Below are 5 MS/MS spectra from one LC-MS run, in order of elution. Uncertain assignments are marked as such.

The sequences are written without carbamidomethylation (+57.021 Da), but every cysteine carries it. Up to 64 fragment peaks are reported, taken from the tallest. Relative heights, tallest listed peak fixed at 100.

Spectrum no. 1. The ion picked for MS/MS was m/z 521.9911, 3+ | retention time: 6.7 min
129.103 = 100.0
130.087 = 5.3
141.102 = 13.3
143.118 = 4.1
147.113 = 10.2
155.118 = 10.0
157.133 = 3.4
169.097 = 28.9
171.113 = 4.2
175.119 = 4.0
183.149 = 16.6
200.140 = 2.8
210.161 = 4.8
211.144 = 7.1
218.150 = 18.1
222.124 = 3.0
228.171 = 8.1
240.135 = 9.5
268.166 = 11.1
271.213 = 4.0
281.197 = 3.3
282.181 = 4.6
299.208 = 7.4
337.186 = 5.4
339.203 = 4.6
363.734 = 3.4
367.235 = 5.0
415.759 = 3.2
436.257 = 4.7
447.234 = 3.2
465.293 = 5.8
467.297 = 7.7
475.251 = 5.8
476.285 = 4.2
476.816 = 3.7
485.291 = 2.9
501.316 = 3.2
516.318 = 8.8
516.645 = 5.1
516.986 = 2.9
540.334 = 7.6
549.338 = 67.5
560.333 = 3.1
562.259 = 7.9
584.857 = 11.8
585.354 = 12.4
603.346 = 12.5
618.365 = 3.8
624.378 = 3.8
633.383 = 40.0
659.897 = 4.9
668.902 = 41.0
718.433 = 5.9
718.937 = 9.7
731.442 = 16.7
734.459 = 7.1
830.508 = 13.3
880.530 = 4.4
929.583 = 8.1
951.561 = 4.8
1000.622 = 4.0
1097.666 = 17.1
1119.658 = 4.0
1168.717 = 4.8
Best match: KLNTRLPGDIPLVK [fair, 75%]
Observed mass: 1562.951 Da
Explained peaks: 147.113 = y1 +K, 718.433 = y13 2+, 363.734 = b6 2+, 880.530 = b8 +PG, 603.346 = b11 2+ +DIP, 659.897 = b12 2+ +L, 129.103 = y1-H2O, 130.087 = y1-NH3, 228.171 = y2-H2O, 467.297 = y9-H2O 2+, 339.203 = b3-NH3, 516.318 = p-NH3 3+, 718.937 = y13 2+ 13C

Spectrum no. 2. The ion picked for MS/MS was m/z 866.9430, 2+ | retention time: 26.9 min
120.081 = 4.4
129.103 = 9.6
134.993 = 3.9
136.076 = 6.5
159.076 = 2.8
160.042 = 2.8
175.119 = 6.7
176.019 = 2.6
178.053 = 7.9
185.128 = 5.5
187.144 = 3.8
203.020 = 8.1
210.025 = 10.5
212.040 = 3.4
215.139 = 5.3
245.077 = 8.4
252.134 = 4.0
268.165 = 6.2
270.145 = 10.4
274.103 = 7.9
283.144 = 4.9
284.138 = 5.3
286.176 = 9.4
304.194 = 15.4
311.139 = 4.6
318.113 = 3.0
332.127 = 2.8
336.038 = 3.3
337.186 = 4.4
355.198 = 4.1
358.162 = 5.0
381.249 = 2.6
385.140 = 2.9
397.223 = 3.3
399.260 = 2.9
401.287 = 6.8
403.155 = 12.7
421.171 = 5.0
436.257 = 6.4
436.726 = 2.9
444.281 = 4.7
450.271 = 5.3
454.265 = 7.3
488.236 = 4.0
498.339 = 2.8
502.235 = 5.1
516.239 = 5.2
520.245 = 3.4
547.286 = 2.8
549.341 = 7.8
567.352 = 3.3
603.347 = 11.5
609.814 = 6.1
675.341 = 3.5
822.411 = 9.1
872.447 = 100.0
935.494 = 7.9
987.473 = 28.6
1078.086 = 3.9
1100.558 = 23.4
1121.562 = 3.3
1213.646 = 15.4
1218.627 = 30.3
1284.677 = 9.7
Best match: unassigned
Observed mass: 1731.871 Da

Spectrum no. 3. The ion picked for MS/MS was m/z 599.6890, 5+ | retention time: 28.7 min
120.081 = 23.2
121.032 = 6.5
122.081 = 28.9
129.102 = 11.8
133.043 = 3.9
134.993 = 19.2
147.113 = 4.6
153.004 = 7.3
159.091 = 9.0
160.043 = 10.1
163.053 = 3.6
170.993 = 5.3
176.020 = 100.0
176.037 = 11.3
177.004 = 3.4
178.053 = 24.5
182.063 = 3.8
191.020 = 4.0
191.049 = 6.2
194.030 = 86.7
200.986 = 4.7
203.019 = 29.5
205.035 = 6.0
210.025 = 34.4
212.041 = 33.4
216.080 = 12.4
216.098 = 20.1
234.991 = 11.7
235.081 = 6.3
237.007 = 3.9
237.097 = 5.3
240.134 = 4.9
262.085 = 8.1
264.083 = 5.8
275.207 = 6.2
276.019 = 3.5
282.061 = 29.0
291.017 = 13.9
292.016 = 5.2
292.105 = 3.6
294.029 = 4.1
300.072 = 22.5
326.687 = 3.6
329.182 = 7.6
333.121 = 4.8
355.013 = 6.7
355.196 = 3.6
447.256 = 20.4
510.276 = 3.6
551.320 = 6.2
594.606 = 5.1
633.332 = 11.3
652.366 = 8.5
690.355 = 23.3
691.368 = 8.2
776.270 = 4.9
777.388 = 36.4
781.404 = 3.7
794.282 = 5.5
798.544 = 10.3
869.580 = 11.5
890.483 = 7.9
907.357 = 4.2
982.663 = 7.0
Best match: CMFDHPDAEKTLNHLISGFETFEKK [tentative, 60%]
Observed mass: 2993.409 Da
Explained peaks: 147.113 = y1 +K, 275.207 = y2 +K, 551.320 = y4 +FE, 652.366 = y5 +T, 326.687 = y5 2+, 781.404 = y6 +E, 129.102 = y1-H2O, 133.043 = a1, 264.083 = a2, 120.081 = imm(F)

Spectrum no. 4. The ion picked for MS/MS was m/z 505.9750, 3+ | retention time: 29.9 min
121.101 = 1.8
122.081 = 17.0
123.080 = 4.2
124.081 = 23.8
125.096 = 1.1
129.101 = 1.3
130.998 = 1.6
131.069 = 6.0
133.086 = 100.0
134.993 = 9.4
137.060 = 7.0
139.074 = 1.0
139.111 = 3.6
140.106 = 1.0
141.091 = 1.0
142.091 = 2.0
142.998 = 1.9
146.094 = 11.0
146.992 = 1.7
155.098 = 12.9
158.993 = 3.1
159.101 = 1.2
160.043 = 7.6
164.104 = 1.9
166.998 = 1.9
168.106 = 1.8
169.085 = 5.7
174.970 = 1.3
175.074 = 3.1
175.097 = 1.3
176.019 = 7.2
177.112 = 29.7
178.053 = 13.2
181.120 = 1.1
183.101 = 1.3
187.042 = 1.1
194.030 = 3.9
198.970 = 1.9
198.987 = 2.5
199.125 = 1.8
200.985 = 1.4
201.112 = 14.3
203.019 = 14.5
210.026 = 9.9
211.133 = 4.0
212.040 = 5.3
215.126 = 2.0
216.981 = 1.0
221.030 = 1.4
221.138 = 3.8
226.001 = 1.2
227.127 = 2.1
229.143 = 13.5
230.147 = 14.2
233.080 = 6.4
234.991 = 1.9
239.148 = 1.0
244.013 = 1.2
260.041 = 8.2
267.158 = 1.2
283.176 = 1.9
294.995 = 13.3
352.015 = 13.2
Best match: unassigned
Observed mass: 1514.903 Da

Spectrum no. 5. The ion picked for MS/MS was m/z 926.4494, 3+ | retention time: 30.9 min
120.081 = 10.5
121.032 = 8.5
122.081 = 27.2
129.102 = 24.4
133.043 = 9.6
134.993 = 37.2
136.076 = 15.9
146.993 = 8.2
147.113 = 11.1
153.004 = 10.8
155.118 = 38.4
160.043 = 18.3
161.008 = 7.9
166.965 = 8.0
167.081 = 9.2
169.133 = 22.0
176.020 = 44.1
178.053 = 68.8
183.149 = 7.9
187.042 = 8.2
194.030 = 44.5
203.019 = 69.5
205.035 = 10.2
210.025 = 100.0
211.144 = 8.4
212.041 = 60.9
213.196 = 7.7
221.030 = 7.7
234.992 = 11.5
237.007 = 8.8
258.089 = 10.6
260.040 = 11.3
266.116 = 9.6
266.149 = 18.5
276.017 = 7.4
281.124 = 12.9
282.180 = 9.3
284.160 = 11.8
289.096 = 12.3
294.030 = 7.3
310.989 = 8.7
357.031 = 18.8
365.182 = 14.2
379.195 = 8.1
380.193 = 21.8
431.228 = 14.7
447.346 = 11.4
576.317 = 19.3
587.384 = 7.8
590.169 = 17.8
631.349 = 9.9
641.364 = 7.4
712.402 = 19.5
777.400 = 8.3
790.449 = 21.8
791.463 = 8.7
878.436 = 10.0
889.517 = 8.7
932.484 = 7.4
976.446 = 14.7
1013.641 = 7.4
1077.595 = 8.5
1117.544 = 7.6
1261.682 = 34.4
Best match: unidentified
Observed mass: 2776.326 Da

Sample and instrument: Sample from Mus musculus. Conditions of this sample: material: testis lysate; time: 17-18 days postpartum; treatment: anti-DICER immunoprecipitation; extract: immunoprecipitate, on-bead trypsin digest. Digested with trypsin. How were the spectra acquired? On Q Exactive HF-X, using HCD.